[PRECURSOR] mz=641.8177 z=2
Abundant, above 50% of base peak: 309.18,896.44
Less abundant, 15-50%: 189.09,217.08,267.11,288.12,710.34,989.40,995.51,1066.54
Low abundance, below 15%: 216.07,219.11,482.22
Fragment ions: 710.34: y6; 896.44: y8 +SV; 995.51: y9 +V; 1066.54: y10 +A; 217.08: b2 +SE; 288.12: b3 +A; 189.09: a2
Assignment: SEAVSVESVYGR
Posterior probability: 90%
Modifications: none | Precursor mass error: +0.6 ppm | Intensity explained: 68% | Bonds covered: 4 of 11 | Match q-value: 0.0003 | Specificity: one end was not made by the enzyme | Order not fixed by the main ion series: S1-E2, S5-V6, E7-R12

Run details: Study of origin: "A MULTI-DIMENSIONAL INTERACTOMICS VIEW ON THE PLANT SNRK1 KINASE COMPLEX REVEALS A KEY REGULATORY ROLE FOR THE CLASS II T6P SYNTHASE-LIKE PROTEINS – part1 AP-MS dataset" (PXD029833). Sample species: Arabidopsis thaliana. The enzyme used for digestion was trypsin.